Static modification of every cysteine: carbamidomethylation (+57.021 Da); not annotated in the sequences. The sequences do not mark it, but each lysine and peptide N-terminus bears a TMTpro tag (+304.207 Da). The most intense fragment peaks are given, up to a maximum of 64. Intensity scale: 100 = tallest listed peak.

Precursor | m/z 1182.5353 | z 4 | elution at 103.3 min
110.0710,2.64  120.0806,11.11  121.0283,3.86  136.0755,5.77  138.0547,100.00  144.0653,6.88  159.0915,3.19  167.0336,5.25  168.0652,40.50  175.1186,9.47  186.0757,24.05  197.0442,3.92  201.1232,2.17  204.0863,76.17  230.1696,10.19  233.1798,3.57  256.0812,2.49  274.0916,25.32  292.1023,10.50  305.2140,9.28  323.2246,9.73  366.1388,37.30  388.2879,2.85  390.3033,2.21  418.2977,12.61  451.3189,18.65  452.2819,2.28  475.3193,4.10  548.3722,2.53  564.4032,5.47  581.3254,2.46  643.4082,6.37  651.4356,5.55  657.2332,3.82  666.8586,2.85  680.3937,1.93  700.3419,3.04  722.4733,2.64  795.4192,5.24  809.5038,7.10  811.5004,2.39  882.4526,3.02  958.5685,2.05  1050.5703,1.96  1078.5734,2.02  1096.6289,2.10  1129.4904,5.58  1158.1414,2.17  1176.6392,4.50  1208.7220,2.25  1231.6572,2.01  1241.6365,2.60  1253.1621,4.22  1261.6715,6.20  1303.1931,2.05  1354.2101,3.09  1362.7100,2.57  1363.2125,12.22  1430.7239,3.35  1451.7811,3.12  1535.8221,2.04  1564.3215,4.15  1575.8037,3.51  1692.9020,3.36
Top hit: FEVDSPVYN[+2204.7724]ATWSASLK
Confidence: 0.90
Other contenders: n/a
Mods: an N-glycan of composition HexNAc4Hex5NeuAc2 on N9; Theoretical neutral mass: 4726.1074 Da; Share of listed intensity explained: 75%; Source protein: Apolipoprotein B-100 (APOB, P04114); Position in protein: 3887-3903; Species: Homo sapiens
Fragment matches: 120.0806 immonium F, 136.0755 immonium Y, 138.0547 HexNAc fragment, 144.0653 HexNAc fragment, 159.0915 immonium W, 168.0652 HexNAc-2H2O, 186.0757 HexNAc-H2O, 201.1232 int(SL), 204.0863 HexNAc, 274.0916 NeuAc-H2O, 292.1023 NeuAc, 305.2140 tag ion, 366.1388 HexHexNAc, 451.3189 y1, 452.2819 b1, 564.4032 y2, 581.3254 b2, 651.4356 y3, 657.2332 HexHexNAcNeuAc, 680.3937 b3, 722.4733 y4, 795.4192 b4, 809.5038 y5, 882.4526 b5, 1078.5734 b7, 1096.6289 y7, 1241.6365 b8, 1261.6715 Y0²⁺, 1363.2125 Y1²⁺

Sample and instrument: The sample under study is from Homo sapiens. The digesting enzyme was trypsin. Acquired on Orbitrap Exploris 480 with HCD.